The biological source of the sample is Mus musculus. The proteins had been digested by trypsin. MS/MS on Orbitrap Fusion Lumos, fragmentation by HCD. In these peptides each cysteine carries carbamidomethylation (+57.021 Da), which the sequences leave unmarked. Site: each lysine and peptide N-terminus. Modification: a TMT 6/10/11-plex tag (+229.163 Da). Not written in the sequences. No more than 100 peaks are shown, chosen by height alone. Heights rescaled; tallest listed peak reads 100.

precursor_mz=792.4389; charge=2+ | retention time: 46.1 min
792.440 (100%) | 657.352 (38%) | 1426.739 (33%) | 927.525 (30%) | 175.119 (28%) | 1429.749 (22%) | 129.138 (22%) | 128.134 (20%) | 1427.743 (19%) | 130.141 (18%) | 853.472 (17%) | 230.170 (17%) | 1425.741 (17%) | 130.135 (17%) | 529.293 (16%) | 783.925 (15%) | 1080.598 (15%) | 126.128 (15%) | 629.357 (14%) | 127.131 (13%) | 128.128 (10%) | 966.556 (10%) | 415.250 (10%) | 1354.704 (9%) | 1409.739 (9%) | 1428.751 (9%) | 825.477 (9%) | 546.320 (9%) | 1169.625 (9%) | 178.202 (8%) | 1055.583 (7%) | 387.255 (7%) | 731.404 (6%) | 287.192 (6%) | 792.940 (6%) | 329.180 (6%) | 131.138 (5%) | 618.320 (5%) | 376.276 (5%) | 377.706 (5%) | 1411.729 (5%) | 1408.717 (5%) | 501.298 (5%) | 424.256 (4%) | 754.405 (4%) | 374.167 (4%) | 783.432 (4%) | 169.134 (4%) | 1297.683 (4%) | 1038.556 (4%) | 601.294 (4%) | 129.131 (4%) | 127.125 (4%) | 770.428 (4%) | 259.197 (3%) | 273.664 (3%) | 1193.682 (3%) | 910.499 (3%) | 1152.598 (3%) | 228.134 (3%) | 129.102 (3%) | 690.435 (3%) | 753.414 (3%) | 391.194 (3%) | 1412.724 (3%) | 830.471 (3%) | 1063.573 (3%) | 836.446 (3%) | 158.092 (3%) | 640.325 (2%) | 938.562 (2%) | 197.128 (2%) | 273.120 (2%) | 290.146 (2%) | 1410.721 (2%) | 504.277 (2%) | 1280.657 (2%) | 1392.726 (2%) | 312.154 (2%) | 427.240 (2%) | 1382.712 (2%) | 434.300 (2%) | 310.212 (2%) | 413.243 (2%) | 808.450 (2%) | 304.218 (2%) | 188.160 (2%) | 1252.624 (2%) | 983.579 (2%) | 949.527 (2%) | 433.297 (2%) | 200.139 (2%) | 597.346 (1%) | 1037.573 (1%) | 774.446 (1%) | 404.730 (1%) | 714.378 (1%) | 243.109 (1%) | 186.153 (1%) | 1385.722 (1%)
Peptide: GQNQPVLNITN[Deamidated]R
Certainty: almost certain
Molecular formula: C64[13C]4H115N20[15N]O22
Monoisotopic mass: 1582.8630 Da
Precursor error: +0.2 ppm
Explained intensity: 74%
Bond coverage: 11 of 11
From protein: Carbamoyl-phosphate synthase [ammonia], mitochondrial (Cps1, Q8C196)
Location: 317-328
Neutral mass: 1582.863 Da
Stretches of unproven order: none
Fragment assignments: 126.128 (reporter), 127.125 (reporter), 127.131 (reporter), 128.128 (reporter), 128.134 (reporter), 129.131 (reporter), 129.138 (reporter), 130.135 (reporter), 130.141 (reporter), 131.138 (reporter), 158.092 (y1-NH3), 169.134 (int(PV-CO)), 175.119 (y1), 197.128 (int(PV)), 200.139 (int(LN-CO)), 228.134 (int(LN)), 230.170 (tag ion), 243.109 (int(QN)), 259.197 (a1), 273.120 (y2-NH3), 287.192 (b1), 290.146 (y2), 310.212 (int(PVL)), 329.180 (int(NIT)), 374.167 (y3-NH3), 387.255 (a2), 391.194 (y3), 415.250 (b2), 424.256 (int(PVLN)), 501.298 (a3), 504.277 (y4), 529.293 (b3), 601.294 (y5-NH3), 618.320 (y5), 629.357 (a4), 640.325 (b4-NH3), 657.352 (b4), 714.378 (y6-NH3), 731.404 (y6), 754.405 (b5), 783.432 (precursor-H2O++), 783.925 (precursor-NH3++), 792.440 (precursor++), 792.940 (precursor++ isotope), 825.477 (a6), 830.471 (y7), 836.446 (b6-NH3), 853.472 (b6), 910.499 (y8-NH3), 927.525 (y8), 938.562 (a7), 949.527 (b7-NH3), 966.556 (b7), 1037.573 (y9-H2O), 1038.556 (y9-NH3), 1055.583 (y9), 1063.573 (b8-NH3), 1080.598 (b8), 1152.598 (y10-NH3), 1169.625 (y10), 1193.682 (b9), 1280.657 (y11-NH3), 1297.683 (y11), 1392.726 (b11-NH3)